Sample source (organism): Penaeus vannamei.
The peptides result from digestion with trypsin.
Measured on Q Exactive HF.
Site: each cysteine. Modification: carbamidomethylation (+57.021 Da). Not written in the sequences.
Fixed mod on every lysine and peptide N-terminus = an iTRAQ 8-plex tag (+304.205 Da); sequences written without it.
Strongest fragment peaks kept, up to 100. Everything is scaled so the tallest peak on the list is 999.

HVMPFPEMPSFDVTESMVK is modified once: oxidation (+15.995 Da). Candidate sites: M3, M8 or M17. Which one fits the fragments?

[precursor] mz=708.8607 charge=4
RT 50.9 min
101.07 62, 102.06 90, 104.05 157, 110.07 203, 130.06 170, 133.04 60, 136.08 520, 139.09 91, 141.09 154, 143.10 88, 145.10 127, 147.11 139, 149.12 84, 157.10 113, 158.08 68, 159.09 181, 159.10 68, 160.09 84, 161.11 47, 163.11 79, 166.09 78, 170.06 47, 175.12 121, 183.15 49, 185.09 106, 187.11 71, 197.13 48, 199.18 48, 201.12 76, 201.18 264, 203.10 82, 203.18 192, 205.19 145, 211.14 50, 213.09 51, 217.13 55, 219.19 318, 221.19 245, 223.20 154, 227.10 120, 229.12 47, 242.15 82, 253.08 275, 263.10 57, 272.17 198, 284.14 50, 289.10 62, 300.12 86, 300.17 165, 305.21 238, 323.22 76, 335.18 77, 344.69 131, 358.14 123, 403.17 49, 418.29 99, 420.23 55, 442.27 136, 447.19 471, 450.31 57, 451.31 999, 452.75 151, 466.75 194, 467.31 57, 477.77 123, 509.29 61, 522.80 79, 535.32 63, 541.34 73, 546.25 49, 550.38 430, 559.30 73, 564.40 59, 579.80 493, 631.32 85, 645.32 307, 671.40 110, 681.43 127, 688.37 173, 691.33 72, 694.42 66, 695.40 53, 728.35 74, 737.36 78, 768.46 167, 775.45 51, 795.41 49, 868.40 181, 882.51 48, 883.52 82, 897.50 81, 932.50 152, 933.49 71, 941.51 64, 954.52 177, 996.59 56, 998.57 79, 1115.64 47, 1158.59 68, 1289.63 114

The modification sits at M3, so the peptide is HVM(+15.99)PFPEMPSFDVTESMVK. A fit to b5^2 at 466.75, b7^2 at 579.80 and b3 at 688.37 is obtained with M3 and not with M8. M3 accounts for b5^2 at 466.75, b7^2 at 579.80 and b8^2 at 645.32, which M17 cannot do.

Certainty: 0.99
Annotated peaks:
  451.31 y1
  550.38 y2
  681.43 y3
  768.46 y4
  897.50 y5
  442.27 b1
  541.34 b2
  688.37 b3
  344.69 b3^2
  932.50 b5
  466.75 b5^2
  1158.59 b7
  579.80 b7^2
  1289.63 b8
  645.32 b8^2
  737.36 b10^2
  868.40 b12^2
  728.35 b10-H2O^2
  358.14 int PEM
  447.19 int PSFD
  546.25 int PSFDV
  102.06 imm(E)
  104.05 imm(M)
  110.07 imm(H)